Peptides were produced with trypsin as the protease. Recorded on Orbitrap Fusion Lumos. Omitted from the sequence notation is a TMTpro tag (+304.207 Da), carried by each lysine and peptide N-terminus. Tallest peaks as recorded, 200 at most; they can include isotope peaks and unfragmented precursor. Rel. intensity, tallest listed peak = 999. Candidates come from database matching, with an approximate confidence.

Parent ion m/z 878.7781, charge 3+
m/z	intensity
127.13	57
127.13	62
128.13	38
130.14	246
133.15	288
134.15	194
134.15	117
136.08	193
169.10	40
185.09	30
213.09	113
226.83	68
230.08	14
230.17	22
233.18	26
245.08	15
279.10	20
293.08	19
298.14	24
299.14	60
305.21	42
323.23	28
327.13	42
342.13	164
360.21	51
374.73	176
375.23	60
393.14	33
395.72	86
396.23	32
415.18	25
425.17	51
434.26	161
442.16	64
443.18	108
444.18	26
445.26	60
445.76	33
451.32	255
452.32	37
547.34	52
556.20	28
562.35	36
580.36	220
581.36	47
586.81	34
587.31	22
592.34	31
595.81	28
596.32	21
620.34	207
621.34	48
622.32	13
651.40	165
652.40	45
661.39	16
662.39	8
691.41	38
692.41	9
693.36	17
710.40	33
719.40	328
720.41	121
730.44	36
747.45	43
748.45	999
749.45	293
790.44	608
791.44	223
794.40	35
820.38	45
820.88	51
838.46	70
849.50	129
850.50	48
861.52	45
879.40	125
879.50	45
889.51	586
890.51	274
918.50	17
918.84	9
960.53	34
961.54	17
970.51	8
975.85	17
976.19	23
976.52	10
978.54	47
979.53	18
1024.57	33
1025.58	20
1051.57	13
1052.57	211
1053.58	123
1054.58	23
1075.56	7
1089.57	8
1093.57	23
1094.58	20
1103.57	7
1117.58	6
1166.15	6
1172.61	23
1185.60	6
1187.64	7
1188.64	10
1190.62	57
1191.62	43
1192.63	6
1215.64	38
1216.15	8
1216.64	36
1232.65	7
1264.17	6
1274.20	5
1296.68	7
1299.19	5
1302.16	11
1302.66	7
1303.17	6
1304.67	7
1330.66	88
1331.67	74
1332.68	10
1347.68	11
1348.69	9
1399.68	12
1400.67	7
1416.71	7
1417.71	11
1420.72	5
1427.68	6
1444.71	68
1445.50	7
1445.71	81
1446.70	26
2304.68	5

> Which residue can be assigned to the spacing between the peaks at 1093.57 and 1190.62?
A difference of 97.05 is observed; it matches proline (P), residue mass 97.05.

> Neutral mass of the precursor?
The expression (m/z − 1.00728) × 3 evaluates to 2633.312 Da.

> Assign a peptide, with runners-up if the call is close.
1) EWVAVYYDNPDETPAEK (confidence 0.99)

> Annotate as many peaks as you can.
748.45,y4
790.44,b4
889.51,b5
719.40,b3
749.45,y4 M+1
133.15,reporter ion
890.51,b5 M+1
451.32,y1
130.14,reporter ion
791.44,b4 M+1
580.36,y2
1052.57,b6
620.34,b2
134.15,reporter ion
136.08,immonium Y
374.73,y4 2+
651.40,y3
342.13,PDE internal
434.26,b1
849.50,y5
1053.58,b6 M+1
720.41,b3 M+1
134.15,reporter ion
213.09,PD internal
443.18,PDET internal
1330.66,b8
1445.71,b9 M+1
1331.67,b8 M+1
1444.71,b9
442.16,YYD internal
127.13,reporter ion
375.23,y4 2+ M+1
299.14,YY-CO internal
1190.62,y8
127.13,reporter ion
621.34,b2 M+1
850.50,y5 M+1
978.54,y6
581.36,y2 M+1
652.40,y3 M+1
861.52,a5
1191.62,y8 M+1
305.21,tag ion
327.13,YY internal
169.10,PA internal
128.13,reporter ion
691.41,a3
1215.64,b7
452.32,y1 M+1
562.35,y2-H2O
730.44,y4-H2O
1216.64,b7 M+1
586.81,y8-H2O 2+
960.53,y6-H2O
393.14,YDN internal
1024.57,a6
592.34,a2
185.09,PD-CO internal
556.20,YYDN internal
595.81,y8 2+
444.18,PDET internal M+1
1446.70,b9 M+2
298.14,PAE internal
1172.61,y8-H2O
1054.58,b6 M+2
1093.57,y7
587.31,y8-H2O 2+ M+1
596.32,y8 2+ M+1
1094.58,y7 M+1
279.10,YD internal
1025.58,a6 M+1
961.54,y6-H2O M+1
245.08,DE internal
230.08,DN internal
1417.71,a9 M+1
1188.64,a7 M+1
1332.68,b8 M+2
692.41,a3 M+1
1416.71,a9
1302.66,a8
1075.56,y7-H2O
1304.67,y9
1187.64,a7
1427.68,b9-NH3
1192.63,y8 M+2

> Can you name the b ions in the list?
b1, b2, b3, b4, b5, b6, b7, b8 and b9.

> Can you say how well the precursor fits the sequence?
The calculated value is m/z 878.7788, and the resulting error is -0.8 ppm.

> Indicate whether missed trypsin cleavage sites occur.
None were missed.

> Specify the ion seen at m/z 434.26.
m/z 434.26 = b1; the first residue (E), charge 1+.